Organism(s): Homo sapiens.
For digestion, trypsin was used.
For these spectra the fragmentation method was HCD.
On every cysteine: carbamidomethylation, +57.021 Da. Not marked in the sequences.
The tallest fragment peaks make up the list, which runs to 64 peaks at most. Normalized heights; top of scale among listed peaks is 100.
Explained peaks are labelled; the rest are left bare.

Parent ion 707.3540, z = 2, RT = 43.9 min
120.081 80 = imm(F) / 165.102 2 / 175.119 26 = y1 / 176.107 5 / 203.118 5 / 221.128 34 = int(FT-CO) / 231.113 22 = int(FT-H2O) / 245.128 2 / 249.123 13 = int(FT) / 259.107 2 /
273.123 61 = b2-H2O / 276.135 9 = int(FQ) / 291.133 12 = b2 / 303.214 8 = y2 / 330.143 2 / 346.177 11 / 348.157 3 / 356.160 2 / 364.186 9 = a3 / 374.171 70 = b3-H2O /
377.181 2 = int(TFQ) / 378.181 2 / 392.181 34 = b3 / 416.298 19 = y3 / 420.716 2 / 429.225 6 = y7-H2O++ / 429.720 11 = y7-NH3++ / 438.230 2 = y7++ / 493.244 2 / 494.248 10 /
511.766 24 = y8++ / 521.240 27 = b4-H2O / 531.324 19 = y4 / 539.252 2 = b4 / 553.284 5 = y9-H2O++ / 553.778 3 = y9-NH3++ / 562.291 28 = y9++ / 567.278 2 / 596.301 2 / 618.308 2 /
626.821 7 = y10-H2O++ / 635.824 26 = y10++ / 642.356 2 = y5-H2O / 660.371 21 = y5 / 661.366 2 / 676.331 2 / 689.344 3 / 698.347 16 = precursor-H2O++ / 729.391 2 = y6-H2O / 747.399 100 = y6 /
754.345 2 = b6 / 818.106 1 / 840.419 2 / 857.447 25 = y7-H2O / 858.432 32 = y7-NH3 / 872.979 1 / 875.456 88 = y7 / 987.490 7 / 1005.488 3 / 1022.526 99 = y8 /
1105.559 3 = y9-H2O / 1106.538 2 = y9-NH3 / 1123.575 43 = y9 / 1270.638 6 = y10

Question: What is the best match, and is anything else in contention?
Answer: [Acetyl]-TFTFQSEDLKR [confident]

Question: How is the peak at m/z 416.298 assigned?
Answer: mz=416.298; ion=y3; description=the last 3 residues (LKR), charge 1+

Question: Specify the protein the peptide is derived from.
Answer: Zinc finger protein 704 (ZNF704, Q6ZNC4), residues 2 to 12.

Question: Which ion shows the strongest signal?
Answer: The ion at m/z 747.399 is y6, corresponding to the last 6 residues (SEDLKR), charge 1+.